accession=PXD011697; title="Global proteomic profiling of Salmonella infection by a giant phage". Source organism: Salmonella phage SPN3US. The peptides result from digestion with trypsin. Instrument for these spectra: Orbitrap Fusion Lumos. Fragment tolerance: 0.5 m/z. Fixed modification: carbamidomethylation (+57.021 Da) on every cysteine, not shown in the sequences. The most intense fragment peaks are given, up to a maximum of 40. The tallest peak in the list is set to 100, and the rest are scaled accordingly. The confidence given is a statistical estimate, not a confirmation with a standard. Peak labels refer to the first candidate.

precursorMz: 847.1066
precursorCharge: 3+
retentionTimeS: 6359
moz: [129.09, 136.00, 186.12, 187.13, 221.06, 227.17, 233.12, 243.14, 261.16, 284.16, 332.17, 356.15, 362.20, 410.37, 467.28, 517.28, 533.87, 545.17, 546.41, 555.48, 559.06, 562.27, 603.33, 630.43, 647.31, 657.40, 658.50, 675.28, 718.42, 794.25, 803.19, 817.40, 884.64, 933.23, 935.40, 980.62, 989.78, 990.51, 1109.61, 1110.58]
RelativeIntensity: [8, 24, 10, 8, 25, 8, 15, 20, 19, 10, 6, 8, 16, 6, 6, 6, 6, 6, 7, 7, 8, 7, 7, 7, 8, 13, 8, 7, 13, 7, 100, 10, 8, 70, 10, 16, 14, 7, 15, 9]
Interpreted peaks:
y3 +GGK	261.16
y4 +T	362.20
y6 +KI	603.33
y7 +D	718.42
y8 +V	817.40
y9 +Y	980.62
y10 +E	1109.61
y10^2	555.48
y15^2	803.19
y16^2 +Y	884.64
y17^2 +P	933.23
y18^2 +L	989.78
b2 +YG	221.06
b6	562.27
b7 +L	675.28
b9 +PY	935.40
y1-H2O	129.09
y2-H2O	186.12
y3-H2O	243.14
b6-NH3	545.17
a7	647.31
b13-H2O^2 or b7-H2O	657.40
imm. Y	136.00
What it could be:
#1 YGVGGQLPYPEGLVEYVDKITGGK 99%
Elemental formula: C117H179N27O36 | Calculated mass: 2538.3006 Da | Error: -1.0 ppm | Intensity explained: 77% | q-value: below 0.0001 | From protein: Uncharacterized protein (SPN3US_0026, G5DEB9) | Position in protein: 173-196